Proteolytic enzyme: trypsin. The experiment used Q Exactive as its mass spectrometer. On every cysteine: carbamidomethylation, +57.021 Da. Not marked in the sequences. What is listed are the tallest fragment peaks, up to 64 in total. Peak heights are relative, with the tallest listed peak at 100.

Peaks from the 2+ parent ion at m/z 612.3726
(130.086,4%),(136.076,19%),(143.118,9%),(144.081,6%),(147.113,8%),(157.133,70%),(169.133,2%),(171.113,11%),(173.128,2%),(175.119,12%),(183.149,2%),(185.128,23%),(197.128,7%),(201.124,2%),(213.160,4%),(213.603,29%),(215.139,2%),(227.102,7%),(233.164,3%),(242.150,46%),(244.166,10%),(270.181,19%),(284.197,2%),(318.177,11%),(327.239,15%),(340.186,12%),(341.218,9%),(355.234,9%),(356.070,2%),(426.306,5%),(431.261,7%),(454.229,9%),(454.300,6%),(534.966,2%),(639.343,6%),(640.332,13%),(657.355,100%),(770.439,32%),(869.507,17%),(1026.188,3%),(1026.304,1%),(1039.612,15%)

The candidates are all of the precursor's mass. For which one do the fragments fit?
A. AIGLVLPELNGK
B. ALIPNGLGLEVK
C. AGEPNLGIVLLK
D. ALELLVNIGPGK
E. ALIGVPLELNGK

Answer: A
How many b and y ions match? 11 for A, 3 for B, 1 for C, 3 for D and 9 for E.

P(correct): 0.99
Explained peaks: 130.086 is y1-NH3 | 143.118 is internal IG-CO | 147.113 is y1 | 157.133 is a2 | 171.113 is internal IG | 185.128 is b2 | 213.160 is internal LV | 227.102 is internal PE | 242.150 is b3 | 270.181 is internal GLV | 284.197 is internal IGL | 318.177 is y3 | 327.239 is a4 | 340.186 is internal LPE | 355.234 is b4 | 426.306 is a5 | 431.261 is y4 | 454.229 is internal PELN | 454.300 is b5 | 639.343 is y6-H2O | 640.332 is y6-NH3 | 657.355 is y6 | 770.439 is y7 | 869.507 is y8 | 1039.612 is y10